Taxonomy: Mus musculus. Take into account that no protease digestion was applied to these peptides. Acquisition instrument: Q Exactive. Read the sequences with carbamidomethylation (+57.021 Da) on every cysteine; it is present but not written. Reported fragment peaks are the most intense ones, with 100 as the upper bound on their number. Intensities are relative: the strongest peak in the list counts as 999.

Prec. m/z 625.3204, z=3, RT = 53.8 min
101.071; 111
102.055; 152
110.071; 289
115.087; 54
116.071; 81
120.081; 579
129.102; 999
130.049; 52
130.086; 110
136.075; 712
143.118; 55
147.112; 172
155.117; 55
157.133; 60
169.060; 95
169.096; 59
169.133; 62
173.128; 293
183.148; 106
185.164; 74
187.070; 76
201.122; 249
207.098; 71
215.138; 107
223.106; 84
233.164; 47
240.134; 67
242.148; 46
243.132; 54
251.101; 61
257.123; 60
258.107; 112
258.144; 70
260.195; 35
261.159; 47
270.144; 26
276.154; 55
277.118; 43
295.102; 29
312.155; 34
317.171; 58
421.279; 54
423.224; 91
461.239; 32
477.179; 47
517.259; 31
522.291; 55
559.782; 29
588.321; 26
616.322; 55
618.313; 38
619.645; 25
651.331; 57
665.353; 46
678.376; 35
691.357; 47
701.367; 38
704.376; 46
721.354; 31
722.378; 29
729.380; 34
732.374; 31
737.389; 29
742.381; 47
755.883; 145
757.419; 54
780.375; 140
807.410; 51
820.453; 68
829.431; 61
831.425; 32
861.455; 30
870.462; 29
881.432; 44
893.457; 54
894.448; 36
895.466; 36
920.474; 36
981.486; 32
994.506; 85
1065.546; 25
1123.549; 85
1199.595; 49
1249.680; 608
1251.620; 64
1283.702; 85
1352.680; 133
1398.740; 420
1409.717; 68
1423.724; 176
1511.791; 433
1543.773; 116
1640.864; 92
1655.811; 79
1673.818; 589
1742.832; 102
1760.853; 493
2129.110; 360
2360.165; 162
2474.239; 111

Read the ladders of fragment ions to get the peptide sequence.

Taking the precursor at m/z 625.3204 with its charge of 3+, we get a neutral mass of 1872.939 Da.

y ladder, starting at 19.018 for water plus a proton, read from the C-terminus:
y1 147.112: +128.094 = K
y2 276.154: +129.042 = E
y3 423.224: +147.070 = F
y4 522.291: +99.067 = V
y5 651.331: +129.040 = E
y6 780.375: +129.044 = E
y7 893.457: +113.082 = L/I
y8 994.506: +101.049 = T
y9 1123.549: +129.043 = E
y ion 1423.724: +300.175 = a gap that this step does not resolve
y ion 1673.818: +250.094 = a gap, perhaps S + Y
y ion 1760.853: +87.035 = S
Spacing between the final y ion and MH+: 113.09 = L/I

b series read N-terminus first; origin at a proton (1.007):
b2 201.122: +200.115 = a gap, perhaps L/I + S, or T + V
b ion 981.486: +780.364 = a gap that this step does not resolve

Sequence with mass gaps: LS<250.094><300.175>ETLEEVFEK. L stands for leucine or isoleucine, which have the same mass.

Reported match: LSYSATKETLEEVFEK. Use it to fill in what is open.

YS accounts for the 250.094 gap (calc. 250.095).
ATK accounts for the 300.175 gap (calc. 300.180).
Whole peptide: calculated 1872.936 Da, measured 1872.939.

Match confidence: 99%
Peak annotations: 102.055 -> immonium E; 120.081 -> immonium F; 129.102 -> y1-H2O; 130.086 -> y1-NH3; 136.075 -> immonium Y; 147.112 -> y1; 173.128 -> a2; 201.122 -> b2; 258.144 -> y2-H2O; 276.154 -> y2; 423.224 -> y3; 522.291 -> y4; 619.645 -> parent-NH3 3+; 651.331 -> y5; 755.883 -> y13 2+; 780.375 -> y6; 893.457 -> y7; 981.486 -> b9; 994.506 -> y8; 1123.549 -> y9; 1423.724 -> y12; 1655.811 -> y14-H2O; 1673.818 -> y14; 1742.832 -> y15-H2O; 1760.853 -> y15